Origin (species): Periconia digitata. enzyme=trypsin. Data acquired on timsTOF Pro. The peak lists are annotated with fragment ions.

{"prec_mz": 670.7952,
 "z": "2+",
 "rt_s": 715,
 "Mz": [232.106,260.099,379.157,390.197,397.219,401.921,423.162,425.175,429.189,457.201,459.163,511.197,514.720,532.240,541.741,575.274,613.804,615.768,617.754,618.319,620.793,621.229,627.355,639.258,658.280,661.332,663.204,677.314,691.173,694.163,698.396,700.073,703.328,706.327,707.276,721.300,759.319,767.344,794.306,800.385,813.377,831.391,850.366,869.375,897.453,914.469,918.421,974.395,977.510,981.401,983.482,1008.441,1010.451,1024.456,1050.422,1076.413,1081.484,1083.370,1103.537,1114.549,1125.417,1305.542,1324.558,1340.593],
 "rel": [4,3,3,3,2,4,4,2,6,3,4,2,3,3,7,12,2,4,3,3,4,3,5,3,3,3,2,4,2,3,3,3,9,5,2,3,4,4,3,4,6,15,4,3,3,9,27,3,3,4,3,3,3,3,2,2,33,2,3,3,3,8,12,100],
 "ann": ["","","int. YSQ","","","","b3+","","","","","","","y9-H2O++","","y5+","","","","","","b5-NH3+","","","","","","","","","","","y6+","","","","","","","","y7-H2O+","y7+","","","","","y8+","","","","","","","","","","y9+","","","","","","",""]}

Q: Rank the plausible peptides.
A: C(+57.02)VYSQQDVEGR, confident, 99%

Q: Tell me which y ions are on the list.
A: y5, y6, y7, y8 and y9.

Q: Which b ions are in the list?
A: b3.

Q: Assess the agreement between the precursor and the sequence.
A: Error -5.1 ppm vs. calculated m/z 670.7986.

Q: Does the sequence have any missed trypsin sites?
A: No, none.